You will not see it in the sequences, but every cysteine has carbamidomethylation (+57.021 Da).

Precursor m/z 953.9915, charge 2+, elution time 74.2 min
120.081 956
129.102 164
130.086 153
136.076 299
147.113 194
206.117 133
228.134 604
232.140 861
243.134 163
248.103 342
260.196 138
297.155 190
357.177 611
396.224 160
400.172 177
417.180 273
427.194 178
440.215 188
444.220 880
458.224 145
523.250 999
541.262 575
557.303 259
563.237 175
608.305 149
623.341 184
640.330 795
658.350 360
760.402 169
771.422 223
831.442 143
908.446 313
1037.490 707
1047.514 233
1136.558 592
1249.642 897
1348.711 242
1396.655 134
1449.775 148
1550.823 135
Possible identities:
1. [Carbamyl]-ALETTVLVESYTLPDGR, 0.99
Precursor error: +0.0 ppm; Protein's organism: Homo sapiens; Neutral mass: 1905.968 Da
Matched peaks: Imm-Y (136.076), b2 (228.134), y2 (232.140), int. LE (243.134), b3 (357.177), y4-NH3 (427.194), b4-H2O (440.215), y4 (444.220), b4 (458.224), b5-H2O (541.262), y5 (557.303), b6-H2O (640.330), b7 (771.422), y8 (908.446), y9 (1037.490), y10 (1136.558), b11 (1249.642), y12 (1348.711)

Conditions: Taxonomy: Homo sapiens. The sample: clinical group: histologically normal; time: adult; material: monocytes; extract: basic reversed-phase peptide fractionation; method: basic reversed-phase fractionation, LTQ Orbitrap Elite; fraction: 12. Fragmented using HCD.